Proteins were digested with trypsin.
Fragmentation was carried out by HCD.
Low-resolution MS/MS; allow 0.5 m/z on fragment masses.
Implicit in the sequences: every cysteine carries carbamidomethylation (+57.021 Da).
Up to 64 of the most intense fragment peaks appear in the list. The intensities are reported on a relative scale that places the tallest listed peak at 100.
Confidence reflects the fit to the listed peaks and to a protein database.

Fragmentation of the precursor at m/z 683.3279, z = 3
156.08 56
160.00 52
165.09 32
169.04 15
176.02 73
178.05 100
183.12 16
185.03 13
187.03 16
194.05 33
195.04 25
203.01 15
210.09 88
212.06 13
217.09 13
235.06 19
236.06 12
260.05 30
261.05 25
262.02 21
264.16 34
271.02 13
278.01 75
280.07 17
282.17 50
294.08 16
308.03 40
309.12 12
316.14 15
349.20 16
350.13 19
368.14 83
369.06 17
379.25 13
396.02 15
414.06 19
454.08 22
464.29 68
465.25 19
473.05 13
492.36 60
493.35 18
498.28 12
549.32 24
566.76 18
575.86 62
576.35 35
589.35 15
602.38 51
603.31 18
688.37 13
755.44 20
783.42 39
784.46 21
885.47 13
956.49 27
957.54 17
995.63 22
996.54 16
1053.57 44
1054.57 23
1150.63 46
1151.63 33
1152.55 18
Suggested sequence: FCVPPSPIPPAGPEPHPDH
Confidence in the match: 0.99
PTMs: only the fixed ones
Monoisotopic mass: 2046.9622 Da
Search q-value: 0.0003
Neutral mass: 2046.962 Da
Peak labels:
y1 156.08
y2 271.02
y3 368.14
y5 602.38
y8 885.47
y9 956.49
y10 1053.57
y11 1150.63
y11²⁺ 575.86
b2 308.03
b6 688.37
b9 995.63
b9²⁺ 498.28
y3-H2O 350.13
a2 280.07
a3 379.25
y3 M+1 369.06
y5 M+1 603.31
y9 M+1 957.54
b9 M+1 996.54
y10 M+1 1054.57
y11 M+1 1151.63